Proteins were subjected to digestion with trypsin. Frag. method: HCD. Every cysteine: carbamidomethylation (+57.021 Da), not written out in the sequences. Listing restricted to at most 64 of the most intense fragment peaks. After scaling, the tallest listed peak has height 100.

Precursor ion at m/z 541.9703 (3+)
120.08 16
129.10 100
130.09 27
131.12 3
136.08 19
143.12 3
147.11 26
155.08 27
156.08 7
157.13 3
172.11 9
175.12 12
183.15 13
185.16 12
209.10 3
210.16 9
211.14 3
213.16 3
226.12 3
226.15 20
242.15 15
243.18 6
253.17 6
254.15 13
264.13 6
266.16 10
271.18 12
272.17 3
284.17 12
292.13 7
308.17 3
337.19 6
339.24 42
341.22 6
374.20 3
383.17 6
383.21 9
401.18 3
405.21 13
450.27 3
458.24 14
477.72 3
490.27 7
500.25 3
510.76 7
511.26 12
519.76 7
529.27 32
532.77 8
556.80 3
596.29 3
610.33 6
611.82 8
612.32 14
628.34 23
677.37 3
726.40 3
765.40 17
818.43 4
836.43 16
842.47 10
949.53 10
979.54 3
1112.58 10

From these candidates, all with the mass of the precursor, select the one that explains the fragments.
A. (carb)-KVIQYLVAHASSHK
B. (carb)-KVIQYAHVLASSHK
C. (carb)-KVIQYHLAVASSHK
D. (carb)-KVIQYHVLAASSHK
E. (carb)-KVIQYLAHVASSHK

E, sequence (carb)-KVIQYLAHVASSHK.

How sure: very high, 99%
Fragment matches:
129.10	y1-H2O+
529.27	y5+
130.09	y1-NH3+
147.11	y1+
628.34	y6+
136.08	imm Y
765.40	y7+
836.43	y8+
242.15	internal IQ
458.24	y4+
612.32	y11-NH3++
254.15	b2-NH3+
405.21	internal IQY
511.26	y5-H2O+
185.16	internal VI-CO
284.17	y2+
271.18	b2+
949.53	y9+
1112.58	y10+
266.16	y2-H2O+
842.47	b7-NH3+
172.11	b1+
383.21	y7++
611.82	y11-H2O++
292.13	internal QY
490.27	b8-NH3++
341.22	internal VIQ
610.33	y6-H2O+
264.13	internal QY-CO
383.17	internal ASSH
253.17	b2-H2O+
243.18	a2+
818.43	y8-H2O+
209.10	internal AH
374.20	y7-H2O++
677.37	y12++
213.16	internal VI
556.80	y10++
979.54	b8-NH3+
308.17	internal AHV